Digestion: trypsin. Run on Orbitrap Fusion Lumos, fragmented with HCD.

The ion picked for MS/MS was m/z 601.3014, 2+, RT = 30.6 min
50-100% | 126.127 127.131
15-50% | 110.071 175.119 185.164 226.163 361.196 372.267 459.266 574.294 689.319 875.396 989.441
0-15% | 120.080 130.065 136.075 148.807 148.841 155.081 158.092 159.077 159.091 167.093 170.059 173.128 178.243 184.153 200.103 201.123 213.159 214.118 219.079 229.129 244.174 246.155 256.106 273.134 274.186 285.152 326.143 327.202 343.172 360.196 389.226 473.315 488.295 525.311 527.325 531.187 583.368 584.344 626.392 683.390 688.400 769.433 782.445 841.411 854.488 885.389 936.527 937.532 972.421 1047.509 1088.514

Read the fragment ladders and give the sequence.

The precursor's neutral mass is 1200.588 Da, given m/z 601.3014 and charge 2+.

y series, read from the C-terminus, beginning at water plus a proton (19.018):
y1 175.119: +156.101 = R
y2 246.155: +71.036 = A
y3 360.196: +114.041 = N
y4 459.266: +99.070 = V
y5 574.294: +115.028 = D
y6 689.319: +115.025 = D
y7 875.396: +186.077 = W
y8 989.441: +114.045 = N
y9 1088.514: +99.073 = V
Remaining mass between the last y ion and MH+: 113.08 = L/I

b ions, from the N-terminus, starting at a proton (1.007):
b2 213.159: +212.152 = a gap that could be L/I + V
b3 327.202: +114.043 = N

Result: IVNWDDVNAR, 1200.589 Da (calculated). Telling L from I takes more than these masses.

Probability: 99%
Fragment ions:
158.092,y1-NH3
159.091,imm. W
175.119,y1
185.164,a2
213.159,b2
229.129,y2-NH3
246.155,y2
285.152,int. VNA
327.202,b3
343.172,y3-NH3
360.196,y3
459.266,y4
574.294,y5
689.319,y6
875.396,y7
972.421,y8-NH3
989.441,y8
1088.514,y9